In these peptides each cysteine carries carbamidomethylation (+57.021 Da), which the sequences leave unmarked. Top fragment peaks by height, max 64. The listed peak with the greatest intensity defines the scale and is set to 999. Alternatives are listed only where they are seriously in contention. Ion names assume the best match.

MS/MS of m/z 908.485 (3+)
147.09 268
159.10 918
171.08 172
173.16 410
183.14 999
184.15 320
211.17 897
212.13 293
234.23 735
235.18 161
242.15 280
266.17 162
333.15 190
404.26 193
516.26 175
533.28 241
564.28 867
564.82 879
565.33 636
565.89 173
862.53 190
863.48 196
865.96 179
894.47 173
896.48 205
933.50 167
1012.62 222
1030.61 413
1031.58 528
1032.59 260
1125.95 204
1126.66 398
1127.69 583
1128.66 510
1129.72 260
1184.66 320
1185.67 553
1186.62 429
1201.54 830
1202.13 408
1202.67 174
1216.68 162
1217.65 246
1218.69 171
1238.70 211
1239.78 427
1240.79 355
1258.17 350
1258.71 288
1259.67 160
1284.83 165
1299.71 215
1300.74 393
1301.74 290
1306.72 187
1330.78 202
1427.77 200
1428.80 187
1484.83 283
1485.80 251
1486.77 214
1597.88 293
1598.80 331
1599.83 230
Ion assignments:
- 147.09: y1
- 234.23: y2
- 333.15: y3
- 404.26: y4
- 533.28: y5
- 862.53: y8
- 933.50: y9
- 1030.61: y10
- 1127.69: y11
- 564.28: y11++
- 1184.66: y12
- 1299.71: y13
- 211.17: b2
- 1238.70: b11
- 896.48: b16++
- 1031.58: b19++
- 1012.62: y10-H2O
- 183.14: a2
- 516.26: y5-NH3 or y10++
- 159.10: immonium W
- 1128.66: y11 M+1
Top candidate: IPIGTLRPYLNWN(+0.98)GPPASLEEAVSK
Match probability: 70%
Other candidates: IPIGTLRPYLN(+0.98)WNGPPASLEEAVSK (5%); IPIGTLR(+0.98)PYLNWNGPPASLEEAVSK (5%)
Protein match: Lactotransferrin (Ltf, P08071)
Observed mass: 2722.433 Da

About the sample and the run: Taxonomy: Mus musculus. Protein cleavage by trypsin. Expect fragment mass errors of up to 0.5 m/z.